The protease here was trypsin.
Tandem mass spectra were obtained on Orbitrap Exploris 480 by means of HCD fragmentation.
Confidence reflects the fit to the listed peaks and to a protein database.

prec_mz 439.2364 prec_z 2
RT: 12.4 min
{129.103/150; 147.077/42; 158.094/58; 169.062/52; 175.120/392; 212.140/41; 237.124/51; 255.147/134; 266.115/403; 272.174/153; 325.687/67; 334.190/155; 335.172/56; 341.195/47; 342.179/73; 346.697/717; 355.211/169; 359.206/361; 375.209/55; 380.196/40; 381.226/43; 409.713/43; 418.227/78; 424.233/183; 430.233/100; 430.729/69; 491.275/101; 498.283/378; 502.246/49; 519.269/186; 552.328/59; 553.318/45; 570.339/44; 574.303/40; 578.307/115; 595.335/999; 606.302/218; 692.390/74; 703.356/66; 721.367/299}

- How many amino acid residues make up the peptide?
  8 residues long.

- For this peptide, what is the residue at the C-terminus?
  Arginine, written R.

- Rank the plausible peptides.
  [Gln->pyro-Glu]-QGPPRSPR
Match probability: 0.95
Close rivals: n/a

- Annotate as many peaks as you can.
  y1 = 175.120, y2 = 272.174, y3 = 359.206, y6++ = 355.211, b2 = 169.062, b3 = 266.115, b5 = 519.269, b6 = 606.302, b7 = 703.356, y1-NH3 = 158.094, y2-NH3 = 255.147, y3-H2O = 341.195, y3-NH3 = 342.179, y4-NH3 = 498.283, y5-NH3 = 595.335, y6-NH3 = 692.390, y6-NH3++ = 346.697, y7-NH3++ = 375.209, b5-NH3 = 502.246, a5 = 491.275, a6 = 578.307, parent-H2O++ = 430.233, parent-NH3++ = 430.729

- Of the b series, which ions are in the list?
  b2, b3, b5, b6 and b7.

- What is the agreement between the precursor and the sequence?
  That is an error of +1.9 ppm, since the calculated m/z is 439.2356.

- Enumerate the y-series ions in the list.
  y1, y2, y3 and y6.

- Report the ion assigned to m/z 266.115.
  Ion b3 is the peak at m/z 266.115: the first 3 residues (QGP), charge 1+.